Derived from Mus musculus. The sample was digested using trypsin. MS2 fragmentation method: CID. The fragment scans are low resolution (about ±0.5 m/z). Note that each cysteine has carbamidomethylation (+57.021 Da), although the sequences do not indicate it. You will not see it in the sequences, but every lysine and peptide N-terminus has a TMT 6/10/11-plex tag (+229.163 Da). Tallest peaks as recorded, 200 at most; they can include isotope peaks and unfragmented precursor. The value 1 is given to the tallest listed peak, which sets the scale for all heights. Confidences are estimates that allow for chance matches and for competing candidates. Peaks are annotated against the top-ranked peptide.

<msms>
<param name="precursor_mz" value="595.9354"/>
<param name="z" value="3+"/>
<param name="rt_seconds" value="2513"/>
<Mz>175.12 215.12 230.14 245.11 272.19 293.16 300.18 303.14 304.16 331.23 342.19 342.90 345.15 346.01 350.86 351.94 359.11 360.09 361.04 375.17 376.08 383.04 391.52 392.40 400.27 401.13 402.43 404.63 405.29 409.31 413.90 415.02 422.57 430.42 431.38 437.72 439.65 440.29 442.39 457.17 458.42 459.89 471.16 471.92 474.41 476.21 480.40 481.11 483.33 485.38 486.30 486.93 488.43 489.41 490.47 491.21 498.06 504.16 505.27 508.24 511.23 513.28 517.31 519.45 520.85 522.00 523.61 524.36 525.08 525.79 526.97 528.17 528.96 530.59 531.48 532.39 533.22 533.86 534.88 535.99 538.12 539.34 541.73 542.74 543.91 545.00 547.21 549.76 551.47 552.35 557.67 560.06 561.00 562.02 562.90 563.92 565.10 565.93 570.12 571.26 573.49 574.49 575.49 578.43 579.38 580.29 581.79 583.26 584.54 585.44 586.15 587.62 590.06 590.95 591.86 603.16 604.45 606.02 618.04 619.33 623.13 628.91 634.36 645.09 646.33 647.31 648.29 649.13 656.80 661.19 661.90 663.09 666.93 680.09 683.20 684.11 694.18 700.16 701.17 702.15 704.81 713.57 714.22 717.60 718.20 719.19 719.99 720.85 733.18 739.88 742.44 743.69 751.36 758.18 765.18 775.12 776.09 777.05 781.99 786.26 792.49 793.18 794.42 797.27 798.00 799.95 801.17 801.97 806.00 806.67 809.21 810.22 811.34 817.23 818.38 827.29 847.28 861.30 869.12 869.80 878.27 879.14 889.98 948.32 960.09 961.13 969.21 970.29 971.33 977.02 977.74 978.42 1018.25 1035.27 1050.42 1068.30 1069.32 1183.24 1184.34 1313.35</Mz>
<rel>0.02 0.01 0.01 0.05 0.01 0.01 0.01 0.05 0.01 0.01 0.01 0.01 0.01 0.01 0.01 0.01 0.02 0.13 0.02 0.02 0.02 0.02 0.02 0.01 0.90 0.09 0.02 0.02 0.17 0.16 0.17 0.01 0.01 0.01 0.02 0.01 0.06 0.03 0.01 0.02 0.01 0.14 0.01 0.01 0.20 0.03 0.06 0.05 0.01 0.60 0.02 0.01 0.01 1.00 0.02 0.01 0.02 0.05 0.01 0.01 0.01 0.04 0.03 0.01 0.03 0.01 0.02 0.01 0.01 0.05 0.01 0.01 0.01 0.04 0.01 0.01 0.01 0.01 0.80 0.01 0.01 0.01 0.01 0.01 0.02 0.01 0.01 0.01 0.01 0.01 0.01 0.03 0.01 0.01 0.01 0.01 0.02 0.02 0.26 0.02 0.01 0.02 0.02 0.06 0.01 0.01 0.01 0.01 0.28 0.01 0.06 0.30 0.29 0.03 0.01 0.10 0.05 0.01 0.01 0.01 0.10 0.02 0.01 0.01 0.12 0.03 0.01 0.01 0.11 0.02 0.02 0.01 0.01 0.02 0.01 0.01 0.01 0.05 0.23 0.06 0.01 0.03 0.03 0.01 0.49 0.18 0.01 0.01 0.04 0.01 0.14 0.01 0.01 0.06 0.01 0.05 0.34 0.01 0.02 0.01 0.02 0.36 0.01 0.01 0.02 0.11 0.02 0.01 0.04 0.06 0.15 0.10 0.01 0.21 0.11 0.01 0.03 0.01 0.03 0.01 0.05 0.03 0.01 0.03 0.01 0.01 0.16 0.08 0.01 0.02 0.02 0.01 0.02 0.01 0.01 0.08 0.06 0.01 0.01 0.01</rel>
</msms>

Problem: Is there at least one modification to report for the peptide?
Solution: None.

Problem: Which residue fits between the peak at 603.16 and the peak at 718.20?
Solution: The spacing comes out at 115.04. That corresponds to aspartate (D), residue mass 115.03.

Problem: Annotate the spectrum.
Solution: 175.12 y(1), 360.09 y(3), 603.16 y(5), 718.20 y(6), 817.23 y(7), 409.31 y(7)(2+), 489.41 y(8)(2+), 646.33 b(4), 809.21 b(5), 405.29 b(5)(2+), 969.21 b(6), 485.38 b(6)(2+), 1068.30 b(7), 534.88 b(7)(2+), 656.80 b(9)(2+), 742.44 b(11)(2+), 586.15 y(5)-NH3, 701.17 y(6)-NH3, 400.27 y(7)-H2O(2+), 513.28 b(3)-H2O, 590.06 p-H2O(3+), 361.04 y(3) 13C, 647.31 b(4) 13C, 702.15 y(6)-NH3 13C, 719.19 y(6) 13C, 810.22 b(5) 13C, 818.38 y(7) 13C, 970.29 b(6) 13C, 1069.32 b(7) 13C

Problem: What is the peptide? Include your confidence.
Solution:
  TAEDYCVDENGQR [99%]

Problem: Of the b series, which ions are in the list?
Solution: b4, b5, b6, b7, b9 and b11.

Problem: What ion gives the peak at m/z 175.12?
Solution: The peak at m/z 175.12 is assigned to y(1), which represents the last residue (R), charge 1+.

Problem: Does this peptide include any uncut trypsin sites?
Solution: Missed cleavages: none.